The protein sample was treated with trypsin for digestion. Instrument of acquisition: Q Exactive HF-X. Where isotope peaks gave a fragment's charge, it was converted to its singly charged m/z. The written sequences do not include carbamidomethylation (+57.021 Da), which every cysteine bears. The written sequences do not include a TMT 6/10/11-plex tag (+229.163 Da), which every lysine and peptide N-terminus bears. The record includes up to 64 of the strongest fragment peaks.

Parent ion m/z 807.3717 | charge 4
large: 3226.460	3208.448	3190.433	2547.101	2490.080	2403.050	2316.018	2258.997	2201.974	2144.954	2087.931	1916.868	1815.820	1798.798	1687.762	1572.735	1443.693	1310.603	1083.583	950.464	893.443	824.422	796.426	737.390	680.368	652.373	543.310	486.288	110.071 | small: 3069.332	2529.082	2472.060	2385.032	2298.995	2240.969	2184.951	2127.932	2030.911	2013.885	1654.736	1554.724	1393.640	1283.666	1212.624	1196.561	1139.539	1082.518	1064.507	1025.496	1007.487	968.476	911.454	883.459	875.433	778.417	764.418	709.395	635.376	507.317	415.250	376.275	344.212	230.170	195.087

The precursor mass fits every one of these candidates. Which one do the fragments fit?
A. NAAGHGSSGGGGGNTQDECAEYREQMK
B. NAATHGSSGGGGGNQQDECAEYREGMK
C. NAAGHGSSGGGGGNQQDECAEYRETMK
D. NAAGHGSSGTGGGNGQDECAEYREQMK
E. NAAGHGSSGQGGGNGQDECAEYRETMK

Best fit: A

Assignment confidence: 0.99
Identified fragments: y1 376.275; y2 507.317; y3 635.376; y4 764.418; y6 1083.583; y7 1212.624; y8 1283.666; y9 1443.693; y10 1572.735; y11 1687.762; y12 1815.820; y13 1916.868; y14 2030.911; y15 2087.931; y16 2144.954; y17 2201.974; y18 2258.997; y19 2316.018; y20 2403.050; y21 2490.080; y22 2547.101; b1 344.212; b2 415.250; b3 486.288; b4 543.310; b5 680.368; b6 737.390; b7 824.422; b8 911.454; b9 968.476; b10 1025.496; b11 1082.518; b12 1139.539; b13 1196.561; b14 1310.603; b17 1654.736; y10-H2O 1554.724; y12-NH3 1798.798; y14-NH3 2013.885; y16-NH3 2127.932; y17-NH3 2184.951; y18-H2O 2240.969; y19-NH3 2298.995; y20-H2O 2385.032; y21-H2O 2472.060; y22-H2O 2529.082; b8-H2O 893.443; b9-H2O 950.464; b10-H2O 1007.487; b11-H2O 1064.507; b15-H2O 1393.640; a5 652.373; a6 709.395; a7 796.426; a8 883.459; prec 3226.460; internal GH 195.087; imm. H 110.071; whole tag 230.170